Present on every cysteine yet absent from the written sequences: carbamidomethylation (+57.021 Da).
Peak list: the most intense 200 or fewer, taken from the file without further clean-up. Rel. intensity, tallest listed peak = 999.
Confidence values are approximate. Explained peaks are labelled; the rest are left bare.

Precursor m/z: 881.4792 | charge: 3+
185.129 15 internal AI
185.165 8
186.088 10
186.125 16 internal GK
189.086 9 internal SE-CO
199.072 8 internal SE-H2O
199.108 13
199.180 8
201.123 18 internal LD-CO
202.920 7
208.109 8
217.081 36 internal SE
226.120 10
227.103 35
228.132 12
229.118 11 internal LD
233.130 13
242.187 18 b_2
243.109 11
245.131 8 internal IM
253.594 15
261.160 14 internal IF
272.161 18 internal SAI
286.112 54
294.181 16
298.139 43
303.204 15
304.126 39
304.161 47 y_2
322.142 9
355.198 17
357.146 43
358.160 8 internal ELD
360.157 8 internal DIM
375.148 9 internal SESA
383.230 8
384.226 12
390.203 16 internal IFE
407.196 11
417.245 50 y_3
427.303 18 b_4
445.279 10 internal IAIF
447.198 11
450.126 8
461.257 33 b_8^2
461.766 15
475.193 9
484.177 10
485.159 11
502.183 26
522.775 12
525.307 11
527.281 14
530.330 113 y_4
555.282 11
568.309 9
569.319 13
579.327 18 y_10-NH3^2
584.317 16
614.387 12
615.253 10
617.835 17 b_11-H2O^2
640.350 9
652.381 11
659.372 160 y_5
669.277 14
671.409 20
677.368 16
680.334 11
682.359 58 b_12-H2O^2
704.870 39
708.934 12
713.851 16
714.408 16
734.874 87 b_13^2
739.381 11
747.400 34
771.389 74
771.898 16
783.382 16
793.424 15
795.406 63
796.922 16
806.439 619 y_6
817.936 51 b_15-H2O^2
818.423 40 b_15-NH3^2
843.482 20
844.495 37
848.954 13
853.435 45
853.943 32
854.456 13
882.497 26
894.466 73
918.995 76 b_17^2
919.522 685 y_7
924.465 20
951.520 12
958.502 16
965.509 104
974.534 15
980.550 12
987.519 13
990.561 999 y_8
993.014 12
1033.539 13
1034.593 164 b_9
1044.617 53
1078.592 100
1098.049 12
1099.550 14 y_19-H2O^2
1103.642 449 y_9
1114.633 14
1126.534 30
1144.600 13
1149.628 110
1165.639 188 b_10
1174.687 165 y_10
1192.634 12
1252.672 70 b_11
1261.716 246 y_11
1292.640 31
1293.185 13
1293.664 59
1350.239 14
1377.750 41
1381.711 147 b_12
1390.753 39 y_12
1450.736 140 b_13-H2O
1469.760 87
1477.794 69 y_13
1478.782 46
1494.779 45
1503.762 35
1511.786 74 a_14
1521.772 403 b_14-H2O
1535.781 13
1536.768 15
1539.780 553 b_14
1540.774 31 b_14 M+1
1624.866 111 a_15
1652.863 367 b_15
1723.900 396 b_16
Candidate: KIGKHELDIMSESAIAIFEIIER (0.99)
Molecular formula: C118H196N30O36S; Theoretical neutral mass: 2641.4149 Da; Precursor error: +0.3 ppm; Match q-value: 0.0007; From protein: PurE domain-containing protein (NEMVEDRAFT_v1g142804, A7T273); Measured neutral mass: 2641.416 Da; Order not shown by the fragments: K1-I2, G3-K4, H5-D8, E22-R23

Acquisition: The sample was obtained from Nematostella vectensis. Digestion enzyme: trypsin. Recorded on Q Exactive. Peaks come from MaxQuant's processed lists, in which most multiply charged fragments are given as 1+.